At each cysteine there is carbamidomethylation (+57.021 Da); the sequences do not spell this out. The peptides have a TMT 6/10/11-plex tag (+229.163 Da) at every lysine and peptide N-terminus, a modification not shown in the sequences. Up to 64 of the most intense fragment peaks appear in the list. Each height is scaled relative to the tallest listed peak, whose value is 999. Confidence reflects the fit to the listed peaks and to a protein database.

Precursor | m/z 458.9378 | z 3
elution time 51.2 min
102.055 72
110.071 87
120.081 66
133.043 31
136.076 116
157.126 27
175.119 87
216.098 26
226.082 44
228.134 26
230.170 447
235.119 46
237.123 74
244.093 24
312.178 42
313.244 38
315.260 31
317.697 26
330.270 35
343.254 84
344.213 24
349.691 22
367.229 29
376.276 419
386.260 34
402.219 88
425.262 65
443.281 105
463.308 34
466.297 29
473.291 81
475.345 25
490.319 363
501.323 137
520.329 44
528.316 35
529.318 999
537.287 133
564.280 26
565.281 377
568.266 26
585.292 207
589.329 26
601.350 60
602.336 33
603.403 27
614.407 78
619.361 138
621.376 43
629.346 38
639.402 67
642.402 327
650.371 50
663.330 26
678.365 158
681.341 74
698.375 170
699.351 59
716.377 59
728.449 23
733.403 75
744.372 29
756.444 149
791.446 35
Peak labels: y1 376.276 | y2 490.319 | y3 619.361 | y4 733.403 | b1 343.254 | b3 529.318 | b4 642.402 | b5 756.444 | y2-NH3 473.291 | y3-H2O 601.350 | y3-NH3 602.336 | y4-NH3 716.377 | a1 315.260 | a3 501.323 | a4 614.407 | a5 728.449 | NE-CO internal 216.098 | NE-H2O internal 226.082 | LN internal 228.134 | NE internal 244.093 | imm(E) 102.055 | whole tag 230.170
Putative peptide: IDALNENK
Certainty: 99%
Modifications: only the fixed ones; Elemental formula: C54[13C]8H105N13[15N]2O19; Theoretical neutral mass: 1373.7920 Da; Share of listed intensity explained: 57%; Backbone bonds with an ion: 6 of 7; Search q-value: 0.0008; Species: Bos taurus; Observed mass: 1373.792 Da; Residues whose order the peaks leave open: D2-A3
Apparently also in the isolation window: DGYILCLHR, charge 3, m/z 459.25; its peaks: y1 175.119 | y2 312.178 | b2 402.219 | y3 425.262 | b3 565.281 | y4 585.292 | b4 678.365 | y5 698.375 | b5 791.446

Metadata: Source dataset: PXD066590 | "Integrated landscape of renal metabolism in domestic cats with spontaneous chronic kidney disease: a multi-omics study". Organism: Felis catus. Sample details: material: kidney medulla. Enzyme used for proteolysis: trypsin. Tandem mass spectra were obtained on Orbitrap Fusion Lumos.